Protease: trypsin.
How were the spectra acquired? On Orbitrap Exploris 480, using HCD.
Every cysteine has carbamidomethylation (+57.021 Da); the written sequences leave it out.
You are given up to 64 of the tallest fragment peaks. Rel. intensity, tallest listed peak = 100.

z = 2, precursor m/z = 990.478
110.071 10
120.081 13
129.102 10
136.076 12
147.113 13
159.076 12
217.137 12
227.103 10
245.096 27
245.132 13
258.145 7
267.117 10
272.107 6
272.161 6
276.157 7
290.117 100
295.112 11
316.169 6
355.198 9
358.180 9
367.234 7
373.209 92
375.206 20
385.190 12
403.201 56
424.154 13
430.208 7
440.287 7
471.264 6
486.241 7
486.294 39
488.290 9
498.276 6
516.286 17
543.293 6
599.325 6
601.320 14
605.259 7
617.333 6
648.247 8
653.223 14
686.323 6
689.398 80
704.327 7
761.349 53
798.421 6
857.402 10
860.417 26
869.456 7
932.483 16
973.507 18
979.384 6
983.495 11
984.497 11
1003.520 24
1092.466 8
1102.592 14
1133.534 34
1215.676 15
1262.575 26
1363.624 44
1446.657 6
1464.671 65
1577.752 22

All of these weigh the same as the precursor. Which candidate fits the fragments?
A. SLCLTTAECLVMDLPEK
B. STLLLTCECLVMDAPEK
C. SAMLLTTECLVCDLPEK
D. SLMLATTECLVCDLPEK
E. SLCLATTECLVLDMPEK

Which one? C, SAMLLTTECLVCDLPEK.

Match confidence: confident, 99%
Ions assigned: 290.117 b3, 373.209 y3, 1464.671 y12, 403.201 b4, 761.349 y6, 1363.624 y11, 486.294 y4, 1133.534 y9, 860.417 y7, 1262.575 y10, 1577.752 y13, 375.206 a4, 973.507 y8, 516.286 b5, 601.320 y5, 245.132 internal-ML, 147.113 y1, 159.076 b2, 217.137 internal-ML-CO, 385.190 b4-H2O, 129.102 y1-H2O, 227.103 internal-PE, 488.290 a5, 355.198 y3-H2O, 276.157 y2, 258.145 y2-H2O, 316.169 internal-AML, 1446.657 y12-H2O, 617.333 b6, 599.325 b6-H2O, 498.276 b5-H2O, 272.107 b3-H2O